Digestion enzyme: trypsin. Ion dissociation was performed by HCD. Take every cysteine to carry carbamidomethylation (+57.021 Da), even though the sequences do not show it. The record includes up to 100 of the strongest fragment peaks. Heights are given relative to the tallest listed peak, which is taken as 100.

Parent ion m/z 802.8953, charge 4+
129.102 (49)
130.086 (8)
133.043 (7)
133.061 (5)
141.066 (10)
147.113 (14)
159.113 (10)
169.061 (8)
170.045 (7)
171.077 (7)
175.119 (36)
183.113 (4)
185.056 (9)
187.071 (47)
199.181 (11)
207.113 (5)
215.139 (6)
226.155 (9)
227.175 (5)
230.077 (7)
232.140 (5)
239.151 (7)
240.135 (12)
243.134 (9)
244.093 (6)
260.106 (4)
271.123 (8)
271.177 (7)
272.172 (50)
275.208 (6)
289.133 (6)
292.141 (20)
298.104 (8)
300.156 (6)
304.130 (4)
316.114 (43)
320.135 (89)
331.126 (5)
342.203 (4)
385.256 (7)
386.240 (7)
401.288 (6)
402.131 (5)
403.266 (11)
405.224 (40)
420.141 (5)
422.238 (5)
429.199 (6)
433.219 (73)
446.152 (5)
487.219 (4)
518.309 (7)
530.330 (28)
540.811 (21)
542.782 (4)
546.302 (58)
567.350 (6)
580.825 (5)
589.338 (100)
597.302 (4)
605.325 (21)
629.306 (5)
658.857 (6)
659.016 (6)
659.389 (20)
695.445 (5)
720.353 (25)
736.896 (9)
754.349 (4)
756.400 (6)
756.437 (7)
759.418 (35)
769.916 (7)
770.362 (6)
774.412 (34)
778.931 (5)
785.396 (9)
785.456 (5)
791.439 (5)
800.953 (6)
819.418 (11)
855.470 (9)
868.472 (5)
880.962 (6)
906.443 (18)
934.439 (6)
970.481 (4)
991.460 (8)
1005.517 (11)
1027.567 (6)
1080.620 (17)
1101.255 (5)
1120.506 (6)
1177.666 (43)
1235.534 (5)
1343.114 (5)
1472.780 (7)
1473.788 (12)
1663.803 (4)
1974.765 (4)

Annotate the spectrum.
y1-H2O = 129.10; y1-NH3 = 130.09; imm(C(cam)) = 133.04; y1 = 147.11; y2 = 275.21; a3 = 292.14; b3 = 320.14; int SDQ = 331.13; int LLD = 342.20; y3-H2O = 385.26; y3-NH3 = 386.24; y3 = 403.27; a4 = 405.22; b4 = 433.22; int DSDQ = 446.15; a5 = 518.31; b5 = 546.30; int PKLEV = 567.35; y5 = 605.33; b6 = 659.39; y6 = 720.35; y13++ = 736.90; b7-H2O = 756.40; b7 = 774.41; y14++ = 800.95; y7 = 819.42; y15++ = 880.96; y8 = 906.44; b8 = 934.44; b9 = 991.46; y9 = 1005.52; b10 = 1120.51; b11 = 1235.53; y13 = 1472.78; y13 isotope = 1473.79

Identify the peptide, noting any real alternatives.
1. (pyro)-QAHILLDCGEDNVCKPKLEVSVDSDQKK 99%

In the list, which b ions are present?
b3, b4, b5, b6, b7, b8, b9, b10 and b11.

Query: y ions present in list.
y1, y2, y3, y5, y6, y7, y8, y9, y13, y14 and y15.

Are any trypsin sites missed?
It contains 2, located after K17 and K27.